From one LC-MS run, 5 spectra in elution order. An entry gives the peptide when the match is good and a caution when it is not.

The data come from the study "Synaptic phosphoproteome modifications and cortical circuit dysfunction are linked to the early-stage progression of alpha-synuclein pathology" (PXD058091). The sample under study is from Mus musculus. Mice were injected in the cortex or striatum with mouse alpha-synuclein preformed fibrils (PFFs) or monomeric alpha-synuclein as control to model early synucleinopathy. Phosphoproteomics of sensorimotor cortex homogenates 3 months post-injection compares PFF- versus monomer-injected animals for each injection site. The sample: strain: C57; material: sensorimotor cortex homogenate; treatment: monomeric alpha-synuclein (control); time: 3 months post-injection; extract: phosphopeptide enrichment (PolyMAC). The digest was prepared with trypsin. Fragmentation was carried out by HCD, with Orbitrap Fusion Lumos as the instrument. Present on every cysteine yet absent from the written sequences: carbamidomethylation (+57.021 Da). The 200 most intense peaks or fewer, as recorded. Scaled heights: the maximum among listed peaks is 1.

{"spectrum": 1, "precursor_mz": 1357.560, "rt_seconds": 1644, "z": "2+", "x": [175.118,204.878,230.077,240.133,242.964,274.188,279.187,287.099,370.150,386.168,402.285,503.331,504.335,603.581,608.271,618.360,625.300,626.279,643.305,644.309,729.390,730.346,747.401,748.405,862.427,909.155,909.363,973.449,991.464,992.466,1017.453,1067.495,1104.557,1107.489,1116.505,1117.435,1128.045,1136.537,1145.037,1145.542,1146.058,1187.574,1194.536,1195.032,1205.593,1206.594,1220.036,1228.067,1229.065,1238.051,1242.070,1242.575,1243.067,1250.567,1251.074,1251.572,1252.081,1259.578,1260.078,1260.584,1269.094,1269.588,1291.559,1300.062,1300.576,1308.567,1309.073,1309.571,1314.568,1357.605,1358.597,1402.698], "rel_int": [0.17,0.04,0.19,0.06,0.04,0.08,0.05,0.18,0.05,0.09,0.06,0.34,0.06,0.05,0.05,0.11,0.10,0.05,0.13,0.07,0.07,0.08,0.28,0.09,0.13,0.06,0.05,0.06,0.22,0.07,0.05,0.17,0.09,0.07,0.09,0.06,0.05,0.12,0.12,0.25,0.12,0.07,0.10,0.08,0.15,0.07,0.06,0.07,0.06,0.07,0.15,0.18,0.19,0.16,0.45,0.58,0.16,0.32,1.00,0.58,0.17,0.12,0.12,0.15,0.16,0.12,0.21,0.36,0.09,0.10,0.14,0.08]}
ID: NDGVKESS[+79.9663]ESTNT[+79.9663]TIEDEDTKVR 0.25; else NDGVKESSES[+79.9663]TNT[+79.9663]TIEDEDTKVR 0.15; else NDGVKESS[+79.9663]ES[+79.9663]TNTTIEDEDTKVR 0.10; else NDGVKESSEST[+79.9663]NT[+79.9663]TIEDEDTKVR 0.10
Precursor neutral mass: 2713.105 Da
Assignments (top candidate): 175.118 = y1; 274.188 = y2; 402.285 = y3; 503.331 = y4; 618.360 = y5; 747.401 = y6; 862.427 = y7; 991.464 = y8; 1104.557 = y9; 1205.593 = y10; 230.077 = b2; 287.099 = b3; 386.168 = b4; 643.305 = b6; 730.346 = b7; 729.390 = y6-H2O; 973.449 = y8-H2O; 1402.698 = y12-H3PO4; 625.300 = b6-H2O; 626.279 = b6-NH3; 1308.567 = precursor-H3PO4++; 504.335 = y4 isotope; 644.309 = b6 isotope; 748.405 = y6 isotope; 992.466 = y8 isotope; 1206.594 = y10 isotope; 1309.073 = precursor-H3PO4++ isotope; 1309.571 = precursor-H3PO4++ 2nd isotope

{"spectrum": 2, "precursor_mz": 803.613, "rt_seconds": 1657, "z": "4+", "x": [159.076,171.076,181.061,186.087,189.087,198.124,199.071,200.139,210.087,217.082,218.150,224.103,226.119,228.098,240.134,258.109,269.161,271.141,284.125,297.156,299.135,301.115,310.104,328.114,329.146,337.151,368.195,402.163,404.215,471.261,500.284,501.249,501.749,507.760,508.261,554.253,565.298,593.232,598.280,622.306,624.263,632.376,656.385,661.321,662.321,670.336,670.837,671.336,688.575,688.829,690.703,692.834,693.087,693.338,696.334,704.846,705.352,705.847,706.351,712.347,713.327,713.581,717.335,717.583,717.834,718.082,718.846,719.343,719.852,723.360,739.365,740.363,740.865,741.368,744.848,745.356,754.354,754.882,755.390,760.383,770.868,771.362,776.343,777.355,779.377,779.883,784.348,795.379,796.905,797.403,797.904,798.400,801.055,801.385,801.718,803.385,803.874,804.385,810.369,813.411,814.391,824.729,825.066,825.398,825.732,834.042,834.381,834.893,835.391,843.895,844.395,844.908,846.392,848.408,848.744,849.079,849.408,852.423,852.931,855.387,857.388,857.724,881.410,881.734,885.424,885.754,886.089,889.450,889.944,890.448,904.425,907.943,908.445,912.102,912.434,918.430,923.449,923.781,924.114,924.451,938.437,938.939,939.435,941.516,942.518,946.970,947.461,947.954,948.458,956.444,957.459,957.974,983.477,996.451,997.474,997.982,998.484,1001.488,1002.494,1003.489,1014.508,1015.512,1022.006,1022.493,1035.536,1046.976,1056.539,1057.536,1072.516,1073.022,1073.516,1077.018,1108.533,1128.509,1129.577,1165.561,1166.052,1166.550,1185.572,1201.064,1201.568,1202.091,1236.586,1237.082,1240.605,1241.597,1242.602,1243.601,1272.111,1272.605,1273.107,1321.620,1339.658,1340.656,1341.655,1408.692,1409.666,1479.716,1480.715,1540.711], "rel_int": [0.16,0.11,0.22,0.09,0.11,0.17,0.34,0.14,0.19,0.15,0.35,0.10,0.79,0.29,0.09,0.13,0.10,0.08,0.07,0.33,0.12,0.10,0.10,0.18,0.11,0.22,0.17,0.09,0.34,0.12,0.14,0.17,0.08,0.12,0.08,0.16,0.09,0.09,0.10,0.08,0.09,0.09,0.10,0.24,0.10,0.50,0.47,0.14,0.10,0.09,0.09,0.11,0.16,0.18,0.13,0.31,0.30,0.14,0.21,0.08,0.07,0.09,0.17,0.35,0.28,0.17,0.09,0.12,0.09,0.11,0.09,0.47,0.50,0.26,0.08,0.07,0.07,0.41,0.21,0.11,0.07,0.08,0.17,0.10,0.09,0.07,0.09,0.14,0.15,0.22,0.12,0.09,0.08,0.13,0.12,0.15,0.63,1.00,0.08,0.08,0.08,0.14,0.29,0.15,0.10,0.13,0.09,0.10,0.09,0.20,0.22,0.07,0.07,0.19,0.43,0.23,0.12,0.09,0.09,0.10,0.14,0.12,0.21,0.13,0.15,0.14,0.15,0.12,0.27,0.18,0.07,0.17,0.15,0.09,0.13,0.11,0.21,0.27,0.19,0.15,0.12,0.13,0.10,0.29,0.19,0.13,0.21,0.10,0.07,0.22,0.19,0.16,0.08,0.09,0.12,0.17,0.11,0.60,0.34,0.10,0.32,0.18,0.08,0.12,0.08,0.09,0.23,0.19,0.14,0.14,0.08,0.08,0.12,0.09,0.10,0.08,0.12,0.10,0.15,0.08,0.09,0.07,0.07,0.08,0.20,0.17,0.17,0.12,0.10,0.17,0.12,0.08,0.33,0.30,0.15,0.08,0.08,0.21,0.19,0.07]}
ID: ESEPQAAADATEVKES[+79.9663]TEEKPKDAADGEAK 0.70; else ESEPQAAADATEVKEST[+79.9663]EEKPKDAADGEAK 0.30
Protein's organism: Mus musculus | Precursor neutral mass: 3210.423 Da
Assignments (top candidate): 218.150 = y2; 404.215 = y4; 661.321 = y7; 776.343 = y8; 1001.488 = y10; 501.249 = y10++; 1129.577 = y11; 565.298 = y11++; 857.388 = y24+++; 717.335 = y27++++; 217.082 = b2; 784.348 = b8; 200.139 = y2-H2O; 983.477 = y10-H2O; 1240.605 = y12-H2O; 779.377 = y15-H3PO4++; 843.895 = y16-H3PO4++; 907.943 = y17-H3PO4++; 1022.006 = y19-H3PO4++; 1072.516 = y20-H3PO4++; 1165.561 = y22-H3PO4++; 1201.064 = y23-H3PO4++; 1236.586 = y24-H3PO4++; 1272.111 = y25-H3PO4++; 199.071 = b2-H2O; 328.114 = b3-H2O; 624.263 = b6-H2O; 1409.666 = b14-H2O; 189.087 = a2; 258.109 = internal AAD; 271.141 = internal QAA; 297.156 = internal PQA; 329.146 = internal AAAD; 368.195 = internal PQAA; 598.280 = internal PKDAAD; 501.749 = y10++ isotope; 662.321 = y7 isotope; 717.583 = y27++++ isotope; 717.834 = y27++++ 2nd isotope; 718.082 = y27++++ 3rd isotope; 779.883 = y15-H3PO4++ isotope; 844.395 = y16-H3PO4++ isotope; 857.724 = y24+++ isotope; 908.445 = y17-H3PO4++ isotope; 1002.494 = y10 isotope; 1003.489 = y10 2nd isotope; 1073.022 = y20-H3PO4++ isotope; 1073.516 = y20-H3PO4++ 2nd isotope; 1201.568 = y23-H3PO4++ isotope; 1237.082 = y24-H3PO4++ isotope; 1241.597 = y12-H2O isotope; 1242.602 = y12-H2O 2nd isotope; 1243.601 = y12-H2O 3rd isotope; 1272.605 = y25-H3PO4++ isotope; 1273.107 = y25-H3PO4++ 2nd isotope

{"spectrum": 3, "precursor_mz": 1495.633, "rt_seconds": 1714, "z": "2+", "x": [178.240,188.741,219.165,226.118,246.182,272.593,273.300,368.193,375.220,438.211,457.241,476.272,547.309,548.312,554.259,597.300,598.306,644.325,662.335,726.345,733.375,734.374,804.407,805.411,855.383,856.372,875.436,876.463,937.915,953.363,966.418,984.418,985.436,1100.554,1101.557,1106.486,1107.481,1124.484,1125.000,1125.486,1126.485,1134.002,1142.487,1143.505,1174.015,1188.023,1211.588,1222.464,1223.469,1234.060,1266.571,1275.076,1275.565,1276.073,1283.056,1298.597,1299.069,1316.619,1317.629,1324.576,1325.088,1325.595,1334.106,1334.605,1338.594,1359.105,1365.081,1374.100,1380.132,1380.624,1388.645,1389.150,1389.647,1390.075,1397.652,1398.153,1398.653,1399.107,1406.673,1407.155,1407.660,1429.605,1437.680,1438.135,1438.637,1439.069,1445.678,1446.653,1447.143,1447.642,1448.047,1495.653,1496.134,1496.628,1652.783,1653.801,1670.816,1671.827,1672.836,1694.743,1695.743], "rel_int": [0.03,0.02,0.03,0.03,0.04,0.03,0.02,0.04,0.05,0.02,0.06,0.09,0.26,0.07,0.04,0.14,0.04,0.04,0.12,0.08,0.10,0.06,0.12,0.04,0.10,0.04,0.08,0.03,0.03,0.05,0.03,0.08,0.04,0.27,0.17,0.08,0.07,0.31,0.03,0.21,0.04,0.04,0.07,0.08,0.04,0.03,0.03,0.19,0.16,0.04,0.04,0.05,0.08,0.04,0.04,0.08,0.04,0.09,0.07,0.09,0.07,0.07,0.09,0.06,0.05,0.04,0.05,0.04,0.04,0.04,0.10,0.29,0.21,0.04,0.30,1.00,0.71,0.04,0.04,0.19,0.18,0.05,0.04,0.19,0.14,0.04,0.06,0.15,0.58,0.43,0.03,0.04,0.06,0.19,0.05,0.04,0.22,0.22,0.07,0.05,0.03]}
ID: KAEGAGT[+79.9663]EEEGT[+79.9663]PKESEPQAAADATEVK 0.95
Chemical formula: C116H190N32O56P2 | Calculated mass: 2989.2479 Da | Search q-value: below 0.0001 | Protein's organism: Mus musculus | Precursor neutral mass: 2989.251 Da
Assignments: 246.182 = y2; 375.220 = y3; 476.272 = y4; 547.309 = y5; 662.335 = y6; 733.375 = y7; 804.407 = y8; 875.436 = y9; 1100.554 = y11; 1316.619 = y13; 1445.678 = y14; 1670.816 = y16; 457.241 = b5; 953.363 = b9; 1222.464 = b23++; 644.325 = y6-H2O; 1211.588 = y12-H2O; 1298.597 = y13-H2O; 1652.783 = y16-H2O; 368.193 = b4-H2O; 597.300 = b7-H3PO4; 726.345 = b8-H3PO4; 855.383 = b9-H3PO4; 984.418 = b10-H3PO4; 1446.653 = precursor-H3PO4++; 554.259 = internal PQAAAD; 548.312 = y5 isotope; 598.306 = b7-H3PO4 isotope; 734.374 = y7 isotope; 805.411 = y8 isotope; 1101.557 = y11 isotope; 1317.629 = y13 isotope; 1653.801 = y16-H2O isotope; 1671.827 = y16 isotope; 1672.836 = y16 2nd isotope

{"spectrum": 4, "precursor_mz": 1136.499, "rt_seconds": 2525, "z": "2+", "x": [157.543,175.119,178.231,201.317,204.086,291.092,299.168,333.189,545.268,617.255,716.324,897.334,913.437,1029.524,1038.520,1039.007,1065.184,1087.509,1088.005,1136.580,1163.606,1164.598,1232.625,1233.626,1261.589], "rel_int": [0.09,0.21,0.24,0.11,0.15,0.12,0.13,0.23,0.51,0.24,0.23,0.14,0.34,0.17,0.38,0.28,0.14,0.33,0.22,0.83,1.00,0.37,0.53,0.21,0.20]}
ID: SDSQQAVKS[+79.9663]PPLLES[+79.9663]PDASR 0.90
Chemical formula: C88H148N26O40P2 | Calculated mass: 2270.9821 Da | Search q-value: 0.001 | Protein's organism: Mus musculus | Precursor neutral mass: 2270.983 Da
Assignments: 175.119 = y1; 333.189 = y3; 545.268 = y5; 1261.589 = y11; 617.255 = b6; 716.324 = b7; 1163.606 = y11-H3PO4; 913.437 = b9-H3PO4; 1087.509 = precursor-H3PO4++; 1088.005 = precursor-H3PO4++ isotope

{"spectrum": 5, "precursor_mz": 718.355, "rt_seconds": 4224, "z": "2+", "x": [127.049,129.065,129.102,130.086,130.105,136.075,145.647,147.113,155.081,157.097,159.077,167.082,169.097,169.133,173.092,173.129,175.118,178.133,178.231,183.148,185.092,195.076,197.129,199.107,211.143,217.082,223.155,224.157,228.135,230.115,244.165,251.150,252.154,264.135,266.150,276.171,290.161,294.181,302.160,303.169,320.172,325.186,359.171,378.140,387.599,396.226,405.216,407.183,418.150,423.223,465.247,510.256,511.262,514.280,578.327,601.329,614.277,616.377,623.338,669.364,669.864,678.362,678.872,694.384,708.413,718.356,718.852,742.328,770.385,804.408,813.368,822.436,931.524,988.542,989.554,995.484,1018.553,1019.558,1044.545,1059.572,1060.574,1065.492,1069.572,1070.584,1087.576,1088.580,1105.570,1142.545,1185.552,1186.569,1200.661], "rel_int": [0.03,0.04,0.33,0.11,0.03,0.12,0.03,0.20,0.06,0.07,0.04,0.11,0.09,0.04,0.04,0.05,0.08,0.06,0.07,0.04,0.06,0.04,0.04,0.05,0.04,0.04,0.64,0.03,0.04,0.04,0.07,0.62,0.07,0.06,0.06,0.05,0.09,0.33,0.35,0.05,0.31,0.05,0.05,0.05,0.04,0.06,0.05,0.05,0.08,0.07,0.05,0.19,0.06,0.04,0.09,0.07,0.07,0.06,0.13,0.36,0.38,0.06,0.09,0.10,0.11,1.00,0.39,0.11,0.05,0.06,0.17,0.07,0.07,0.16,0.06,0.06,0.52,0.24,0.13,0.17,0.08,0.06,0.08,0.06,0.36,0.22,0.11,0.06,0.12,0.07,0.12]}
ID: HIS[+79.9663]PVQALSEFK 0.99
Chemical formula: C62H99N16O21P | Calculated mass: 1434.6908 Da | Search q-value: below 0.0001 | Protein's organism: Mus musculus | Precursor neutral mass: 1434.695 Da
Assignments: 147.113 = y1; 294.181 = y2; 423.223 = y3; 510.256 = y4; 623.338 = y5; 694.384 = y6; 822.436 = y7; 1018.553 = y9; 1185.552 = y10; 251.150 = b2; 418.150 = b3; 614.277 = b5; 742.328 = b6; 813.368 = b7; 407.183 = b7++; 129.102 = y1-H2O; 130.086 = y1-NH3; 276.171 = y2-H2O; 405.216 = y3-H2O; 1087.576 = y10-H3PO4; 1200.661 = y11-H3PO4; 320.172 = b3-H3PO4; 995.484 = b9-H2O; 1044.545 = b10-H3PO4; 223.155 = a2; 669.364 = precursor-H3PO4++; 718.356 = precursor++; 169.133 = internal PV-CO; 197.129 = internal PV; 217.082 = internal SE; 228.135 = internal VQ; 325.186 = internal PVQ; 378.140 = internal IS[+79.9663]P; 396.226 = internal PVQA; 130.105 = y1-H2O isotope; 224.157 = a2 isotope; 252.154 = b2 isotope; 511.262 = y4 isotope; 669.864 = precursor-H3PO4++ isotope; 718.852 = precursor++ isotope; 1019.558 = y9 isotope; 1088.580 = y10-H3PO4 isotope